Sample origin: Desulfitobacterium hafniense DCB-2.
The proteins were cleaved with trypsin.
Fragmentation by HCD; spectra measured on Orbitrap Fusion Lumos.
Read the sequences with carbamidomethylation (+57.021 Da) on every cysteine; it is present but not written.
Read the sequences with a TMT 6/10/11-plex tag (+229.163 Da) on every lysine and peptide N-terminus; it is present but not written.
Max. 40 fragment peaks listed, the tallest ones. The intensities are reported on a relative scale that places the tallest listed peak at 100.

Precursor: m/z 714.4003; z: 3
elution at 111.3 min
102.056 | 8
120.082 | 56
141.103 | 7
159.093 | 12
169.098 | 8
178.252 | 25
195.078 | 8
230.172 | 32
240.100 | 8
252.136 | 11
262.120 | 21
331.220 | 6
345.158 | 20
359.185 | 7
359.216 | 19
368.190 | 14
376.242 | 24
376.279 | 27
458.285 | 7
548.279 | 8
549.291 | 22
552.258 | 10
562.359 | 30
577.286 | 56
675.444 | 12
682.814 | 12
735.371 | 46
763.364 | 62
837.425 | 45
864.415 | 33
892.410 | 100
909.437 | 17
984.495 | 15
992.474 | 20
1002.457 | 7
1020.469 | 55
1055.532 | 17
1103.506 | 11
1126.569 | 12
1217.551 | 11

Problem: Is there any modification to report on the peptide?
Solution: No reportable modification.

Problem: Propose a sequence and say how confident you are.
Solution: VETYDFAAPATAIWK
Assignment confidence: 99%
Close rivals: none

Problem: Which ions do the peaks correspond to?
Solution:
102.056,imm E
120.082,imm F
159.093,imm W
230.172,intact tag
376.279,y1
458.285,b2
562.359,y2
675.444,y3
837.425,b5
984.495,b6
1055.532,b7
1126.569,b8